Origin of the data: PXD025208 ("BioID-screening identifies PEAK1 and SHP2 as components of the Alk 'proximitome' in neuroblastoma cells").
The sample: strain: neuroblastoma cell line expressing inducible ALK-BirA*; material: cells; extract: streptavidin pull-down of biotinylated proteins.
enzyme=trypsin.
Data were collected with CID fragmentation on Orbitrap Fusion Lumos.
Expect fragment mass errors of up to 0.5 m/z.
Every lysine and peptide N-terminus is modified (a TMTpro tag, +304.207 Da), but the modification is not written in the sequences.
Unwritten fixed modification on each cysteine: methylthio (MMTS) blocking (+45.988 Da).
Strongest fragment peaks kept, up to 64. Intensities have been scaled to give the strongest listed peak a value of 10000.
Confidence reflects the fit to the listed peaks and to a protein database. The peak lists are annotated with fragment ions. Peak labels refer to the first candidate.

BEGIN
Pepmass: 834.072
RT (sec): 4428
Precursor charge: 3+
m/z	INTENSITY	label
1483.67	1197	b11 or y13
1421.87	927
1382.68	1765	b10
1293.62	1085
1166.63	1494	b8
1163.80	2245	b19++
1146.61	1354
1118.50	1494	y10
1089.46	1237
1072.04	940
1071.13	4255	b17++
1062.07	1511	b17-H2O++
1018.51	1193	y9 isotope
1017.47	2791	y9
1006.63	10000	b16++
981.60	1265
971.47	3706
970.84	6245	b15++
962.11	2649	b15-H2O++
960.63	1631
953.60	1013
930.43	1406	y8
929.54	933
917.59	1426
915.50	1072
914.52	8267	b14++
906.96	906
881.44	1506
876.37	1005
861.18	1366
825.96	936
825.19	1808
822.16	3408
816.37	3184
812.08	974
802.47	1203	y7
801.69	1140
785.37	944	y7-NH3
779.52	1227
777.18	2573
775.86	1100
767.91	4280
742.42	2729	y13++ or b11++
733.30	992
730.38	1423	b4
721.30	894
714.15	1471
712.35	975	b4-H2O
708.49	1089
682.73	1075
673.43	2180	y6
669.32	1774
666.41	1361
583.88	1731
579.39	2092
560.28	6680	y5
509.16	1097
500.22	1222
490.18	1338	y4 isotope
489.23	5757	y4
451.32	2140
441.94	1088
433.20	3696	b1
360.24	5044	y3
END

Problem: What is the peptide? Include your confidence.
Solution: QPTVTSVCSETSQELAEGQR - 0.99